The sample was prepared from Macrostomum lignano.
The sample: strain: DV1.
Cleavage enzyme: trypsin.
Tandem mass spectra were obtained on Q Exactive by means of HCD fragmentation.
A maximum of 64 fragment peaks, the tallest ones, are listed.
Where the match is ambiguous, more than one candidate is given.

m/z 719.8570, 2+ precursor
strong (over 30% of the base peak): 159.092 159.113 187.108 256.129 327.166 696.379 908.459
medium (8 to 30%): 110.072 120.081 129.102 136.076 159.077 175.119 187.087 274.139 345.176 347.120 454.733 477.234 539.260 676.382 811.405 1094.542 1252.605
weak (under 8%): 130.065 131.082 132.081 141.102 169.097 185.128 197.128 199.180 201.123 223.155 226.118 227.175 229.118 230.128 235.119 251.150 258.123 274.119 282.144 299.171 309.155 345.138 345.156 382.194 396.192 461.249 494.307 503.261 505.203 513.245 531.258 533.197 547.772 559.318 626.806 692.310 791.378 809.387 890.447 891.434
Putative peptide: SVSAWPDHRGEVV
Confidence: 0.99
Other candidates: none found
Mass error: -0.4 ppm; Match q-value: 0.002; Measured neutral mass: 1437.699 Da; Cleavage: one end was not made by the enzyme; Order not shown by the fragments: S1-V2, R9-V13
Matched peaks: a2 = 159.113, y8 = 908.459, W immonium = 159.092, y6 = 696.379, b2 = 187.108, b4-H2O = 327.166, b3-H2O = 256.129, b3 = 274.139, y8²⁺ = 454.733, H immonium = 110.072, b4 = 345.176, y9 = 1094.542, y9-NH3²⁺ = 539.260, y11 = 1252.605, y7 = 811.405, int SA = 159.077, int PDHRGE = 692.310, a5 = 503.261, int AW = 258.123, b5 = 531.258, int SA-CO = 131.082, y9²⁺ = 547.772, int SAW = 345.156, int AW-CO = 230.128, y8-H2O = 890.447, y8-NH3 = 891.434, int EV = 229.118, b2-H2O = 169.097, y11²⁺ = 626.806, int EV-CO = 201.123, b5-H2O = 513.245, y5 = 559.318